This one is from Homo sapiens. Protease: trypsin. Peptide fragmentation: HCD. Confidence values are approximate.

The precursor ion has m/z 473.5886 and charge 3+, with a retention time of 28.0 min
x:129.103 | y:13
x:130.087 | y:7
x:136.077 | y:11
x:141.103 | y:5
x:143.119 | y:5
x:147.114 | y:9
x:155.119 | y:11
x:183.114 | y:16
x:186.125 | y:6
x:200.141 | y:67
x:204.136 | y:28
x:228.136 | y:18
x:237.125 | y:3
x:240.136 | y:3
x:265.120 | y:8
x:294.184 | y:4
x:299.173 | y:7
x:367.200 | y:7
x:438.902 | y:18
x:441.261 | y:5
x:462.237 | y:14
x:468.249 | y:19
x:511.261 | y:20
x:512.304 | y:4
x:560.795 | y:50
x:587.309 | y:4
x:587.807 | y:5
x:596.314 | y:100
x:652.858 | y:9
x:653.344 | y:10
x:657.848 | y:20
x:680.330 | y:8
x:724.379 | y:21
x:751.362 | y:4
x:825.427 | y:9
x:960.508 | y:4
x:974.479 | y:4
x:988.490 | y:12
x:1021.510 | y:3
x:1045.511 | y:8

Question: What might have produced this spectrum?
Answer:
1. NLAVNRAPDTYGK - 99%

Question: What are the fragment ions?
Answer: y1 (147.11), y2 (204.14), y3 (367.20), y4 (468.25), y6 (680.33), y7 (751.36), y9 (1021.51), y9(2+) (511.26), y10(2+) (560.80), y11(2+) (596.31), y12(2+) (652.86), b2 (228.14), b3 (299.17), y1-H2O (129.10), y1-NH3 (130.09), y2-H2O (186.13), y11-H2O(2+) (587.31), y11-NH3(2+) (587.81), a2 (200.14), internal TY-CO (237.13), internal TY (265.12), internal AVNR (441.26), imm(Y) (136.08)

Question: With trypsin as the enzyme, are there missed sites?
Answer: Number missed: 1, directly after R6.

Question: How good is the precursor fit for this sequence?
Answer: By calculation the m/z is 473.5844, which means an error of +8.9 ppm.